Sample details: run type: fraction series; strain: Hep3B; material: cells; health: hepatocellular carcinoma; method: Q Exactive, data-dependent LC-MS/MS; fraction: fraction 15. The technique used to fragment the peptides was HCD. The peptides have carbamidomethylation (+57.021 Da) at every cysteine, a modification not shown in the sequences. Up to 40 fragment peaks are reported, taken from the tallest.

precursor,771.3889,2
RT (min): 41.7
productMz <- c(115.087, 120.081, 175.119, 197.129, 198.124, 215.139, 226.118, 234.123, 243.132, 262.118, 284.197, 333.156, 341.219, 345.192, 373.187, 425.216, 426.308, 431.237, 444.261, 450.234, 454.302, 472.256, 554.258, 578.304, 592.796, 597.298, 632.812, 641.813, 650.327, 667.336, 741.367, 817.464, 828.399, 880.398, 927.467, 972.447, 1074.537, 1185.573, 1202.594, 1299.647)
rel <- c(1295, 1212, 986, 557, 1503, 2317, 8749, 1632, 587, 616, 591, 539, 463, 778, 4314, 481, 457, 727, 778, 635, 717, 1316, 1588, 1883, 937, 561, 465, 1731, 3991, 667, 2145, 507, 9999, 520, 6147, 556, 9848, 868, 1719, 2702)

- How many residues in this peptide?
  Length: 12 residues.

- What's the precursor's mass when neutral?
  1540.763 Da, i.e. (m/z − 1.00728) × 2.

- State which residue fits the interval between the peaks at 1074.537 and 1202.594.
  Observed 128.057, residue mass 128.059, matched to glutamine (Q).

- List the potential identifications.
  ELPQFVSYFQQR
Certainty: 0.99
Other possibilities: none close

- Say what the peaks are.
  120.08	imm(F)
175.12	y1+
198.12	internal-PQ-CO
215.14	a2+
226.12	internal-PQ
243.13	b2+
373.19	internal-PQF
431.24	y3+
450.23	b4-H2O+
472.26	internal-PQFV
578.30	y4+
592.80	y9-H2O++
597.30	b5-H2O+
641.81	y10-NH3++
650.33	y10++
741.37	y5+
828.40	y6+
927.47	y7+
1074.54	y8+
1185.57	y9-NH3+
1202.59	y9+
1299.65	y10+

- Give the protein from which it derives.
  Tubulin--tyrosine ligase-like protein 12 (TTLL12, Q14166), residues 396 to 407.

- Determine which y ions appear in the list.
  y1, y3, y4, y5, y6, y7, y8, y9 and y10.

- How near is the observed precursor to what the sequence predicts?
  Expected m/z 771.3910; deviation -2.7 ppm.

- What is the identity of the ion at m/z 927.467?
  Assignment for m/z 927.467: y7+, i.e. the last 7 residues (VSYFQQR), charge 1+.